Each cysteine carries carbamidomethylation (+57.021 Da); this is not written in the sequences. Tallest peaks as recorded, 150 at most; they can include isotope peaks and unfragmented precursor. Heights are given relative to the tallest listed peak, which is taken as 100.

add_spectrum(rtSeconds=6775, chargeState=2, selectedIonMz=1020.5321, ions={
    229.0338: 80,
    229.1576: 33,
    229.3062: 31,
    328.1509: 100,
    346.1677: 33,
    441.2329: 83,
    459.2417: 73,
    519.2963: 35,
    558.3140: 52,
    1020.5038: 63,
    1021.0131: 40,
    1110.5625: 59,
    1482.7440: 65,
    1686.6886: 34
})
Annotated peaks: 519.30 [y4], 1110.56 [y9], 1482.74 [y13], 346.17 [b3 +[Acetyl]-TTT], 459.24 [b4 +L], 558.31 [b5 +V], 328.15 [b3-H2O], 441.23 [b4-H2O]
Ranking:
1) [Acetyl]-TTTLVSATIFDLSEVLCK | 90%
PTMs: acetylation on the N-terminus
Formula: C90H150N20O31S
Calculated monoisotopic mass: 2039.0497 Da
Precursor error: -0.0 ppm
Intensity explained: 64%
Backbone bonds with an ion: 5 of 17
Source protein: mRNA decay activator protein ZFP36L1 (ZFP36L1, Q07352)
Observed mass: 2039.050 Da
Order taken from the database: T1-T3, S6-I9, F10-E14, V15-K18

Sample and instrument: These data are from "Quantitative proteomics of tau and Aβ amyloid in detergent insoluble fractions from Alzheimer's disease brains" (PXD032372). The sample material stems from Homo sapiens. Conditions of this sample: material: frontal cortex; clinical group: Alzheimer's disease. Cleaved with trypsin. Tandem mass spectra were obtained on Orbitrap Eclipse by means of HCD fragmentation.